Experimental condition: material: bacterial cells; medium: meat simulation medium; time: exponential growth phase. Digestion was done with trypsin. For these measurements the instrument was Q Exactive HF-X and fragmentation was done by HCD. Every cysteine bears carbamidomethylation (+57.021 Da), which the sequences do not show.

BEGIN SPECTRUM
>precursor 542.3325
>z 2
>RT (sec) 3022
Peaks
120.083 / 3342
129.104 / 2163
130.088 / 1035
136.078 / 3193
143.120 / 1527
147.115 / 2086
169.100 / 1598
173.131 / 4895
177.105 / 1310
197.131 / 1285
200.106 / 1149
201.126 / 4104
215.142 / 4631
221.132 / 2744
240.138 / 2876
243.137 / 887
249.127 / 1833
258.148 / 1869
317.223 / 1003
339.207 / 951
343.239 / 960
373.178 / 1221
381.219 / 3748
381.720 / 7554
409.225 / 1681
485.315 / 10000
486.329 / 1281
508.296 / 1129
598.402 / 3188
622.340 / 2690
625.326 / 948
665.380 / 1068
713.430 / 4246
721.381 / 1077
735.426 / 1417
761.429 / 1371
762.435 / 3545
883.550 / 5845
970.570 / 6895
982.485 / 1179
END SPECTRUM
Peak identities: 147.12 y(1) +K; 317.22 y(3) +GI; 485.32 y(5) +PA; 598.40 y(6) +I; 713.43 y(7) +D; 970.57 y(10) +SGL; 201.13 b(2) +IS; 258.15 b(3) +G; 129.10 y(1)-18; 130.09 y(1)-17; 240.14 b(3)-18; 173.13 a(2); 339.21 int. IPAG; 373.18 int. SGLD
Candidates:
* ISGLDIPAGIK 99%
Chemical formula: C49H86N12O15 | Calculated monoisotopic mass: 1082.6336 Da | Precursor mass error: +15.6 ppm | Backbone bonds with an ion: 8 of 10 | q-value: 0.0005 | Source protein: Acetaldehyde dehydrogenase (BTBSAS_20015, A0A1D2LUF8) | Location: 310-320 | Measured neutral mass: 1082.650 Da | Specificity: one end was not made by the enzyme